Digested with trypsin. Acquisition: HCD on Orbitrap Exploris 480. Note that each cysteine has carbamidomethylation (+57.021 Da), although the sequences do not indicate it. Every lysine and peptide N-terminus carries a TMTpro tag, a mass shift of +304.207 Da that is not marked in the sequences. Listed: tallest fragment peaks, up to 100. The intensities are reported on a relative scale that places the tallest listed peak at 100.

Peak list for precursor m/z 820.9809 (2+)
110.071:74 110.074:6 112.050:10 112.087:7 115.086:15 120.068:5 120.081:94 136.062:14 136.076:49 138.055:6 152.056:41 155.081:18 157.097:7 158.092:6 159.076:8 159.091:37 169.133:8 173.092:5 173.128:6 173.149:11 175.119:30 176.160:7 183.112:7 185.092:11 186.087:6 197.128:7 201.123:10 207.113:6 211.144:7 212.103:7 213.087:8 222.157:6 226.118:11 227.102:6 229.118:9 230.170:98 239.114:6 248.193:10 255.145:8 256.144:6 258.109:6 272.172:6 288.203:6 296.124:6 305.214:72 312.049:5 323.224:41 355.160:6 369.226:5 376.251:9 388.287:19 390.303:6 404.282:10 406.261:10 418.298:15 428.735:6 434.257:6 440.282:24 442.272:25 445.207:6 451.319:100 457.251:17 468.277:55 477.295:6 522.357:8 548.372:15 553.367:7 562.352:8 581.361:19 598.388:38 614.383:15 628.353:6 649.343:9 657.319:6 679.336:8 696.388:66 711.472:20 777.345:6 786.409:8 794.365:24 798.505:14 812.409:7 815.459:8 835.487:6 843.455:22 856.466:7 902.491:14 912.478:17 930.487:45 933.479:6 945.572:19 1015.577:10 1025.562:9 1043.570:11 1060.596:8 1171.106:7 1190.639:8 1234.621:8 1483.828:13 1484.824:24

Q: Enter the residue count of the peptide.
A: The peptide has 8 residues.

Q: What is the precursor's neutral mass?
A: The m/z less the proton mass (1.00728), all multiplied by 2, is 1639.947 Da.

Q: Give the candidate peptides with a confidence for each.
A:
#1 YLDFSLFK (confidence 99%)

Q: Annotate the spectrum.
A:
- y_1, 451.319
- y_2, 598.388
- y_3, 711.472
- y_4, 798.505
- y_5, 945.572
- y_6, 1060.596
- b_1, 468.277
- b_2, 581.361
- b_3, 696.388
- b_4, 843.455
- b_5, 930.487
- b_6, 1043.570
- b_7, 1190.639
- b_5-H2O, 912.478
- b_6-H2O, 1025.562
- a_1, 440.282
- a_2, 553.367
- a_4, 815.459
- a_5, 902.491
- a_6, 1015.577
- immonium F, 120.081
- immonium Y, 136.076
- whole tag, 305.214

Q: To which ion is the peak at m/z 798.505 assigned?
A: m/z 798.505, ion y_4, the last 4 residues (SLFK), charge 1+.

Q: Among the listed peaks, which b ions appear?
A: b1, b2, b3, b4, b5, b6 and b7.